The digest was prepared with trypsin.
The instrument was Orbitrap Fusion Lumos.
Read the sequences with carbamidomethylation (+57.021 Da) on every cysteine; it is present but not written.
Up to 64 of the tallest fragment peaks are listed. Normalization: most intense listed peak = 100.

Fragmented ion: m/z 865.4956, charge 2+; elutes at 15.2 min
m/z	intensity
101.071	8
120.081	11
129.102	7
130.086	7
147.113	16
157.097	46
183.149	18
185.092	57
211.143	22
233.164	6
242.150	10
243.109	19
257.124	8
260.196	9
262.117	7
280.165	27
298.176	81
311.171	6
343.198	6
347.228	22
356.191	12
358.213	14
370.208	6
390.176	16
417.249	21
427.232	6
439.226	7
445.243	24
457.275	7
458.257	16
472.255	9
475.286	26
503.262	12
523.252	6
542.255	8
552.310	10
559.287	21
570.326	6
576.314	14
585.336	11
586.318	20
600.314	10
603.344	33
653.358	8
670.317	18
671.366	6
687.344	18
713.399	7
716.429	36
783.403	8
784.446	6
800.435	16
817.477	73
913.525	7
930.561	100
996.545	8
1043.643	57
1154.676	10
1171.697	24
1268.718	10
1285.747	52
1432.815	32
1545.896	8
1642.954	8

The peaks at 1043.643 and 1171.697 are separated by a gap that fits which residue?
Measured gap 128.054 versus residue mass 128.059: a match to glutamine (Q).

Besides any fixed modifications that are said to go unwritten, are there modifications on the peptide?
None.

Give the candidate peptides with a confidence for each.
SPLFNQILTLQQSIK
Reliability: 99%

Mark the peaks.
Imm-Q = 101.071 | Imm-F = 120.081 | y1-H2O = 129.102 | y1-NH3 = 130.086 | y1 = 147.113 | a2 = 157.097 | PL-CO internal = 183.149 | b2 = 185.092 | PL internal = 211.143 | QI internal = 242.150 | NQ internal = 243.109 | QQ internal = 257.124 | y2 = 260.196 | FN internal = 262.117 | b3-H2O = 280.165 | b3 = 298.176 | TLQ internal = 343.198 | y3 = 347.228 | NQI internal = 356.191 | PLF internal = 358.213 | LQQ internal = 370.208 | FNQ internal = 390.176 | a4 = 417.249 | b4-H2O = 427.232 | b4 = 445.243 | y4-H2O = 457.275 | y4-NH3 = 458.257 | PLFN internal = 472.255 | y4 = 475.286 | LFNQ internal = 503.262 | b5-NH3 = 542.255 | b5 = 559.287 | y5-H2O = 585.336 | y5-NH3 = 586.318 | PLFNQ internal = 600.314 | y5 = 603.344 | b6-NH3 = 670.317 | b6 = 687.344 | PLFNQI internal = 713.399 | y6 = 716.429 | b7-NH3 = 783.403 | b7 = 800.435 | y7 = 817.477 | y8 = 930.561 | b9-H2O = 996.545 | y9 = 1043.643 | y10-NH3 = 1154.676 | y10 = 1171.697 | y11-NH3 = 1268.718 | y11 = 1285.747 | y12 = 1432.815 | y13 = 1545.896 | y14 = 1642.954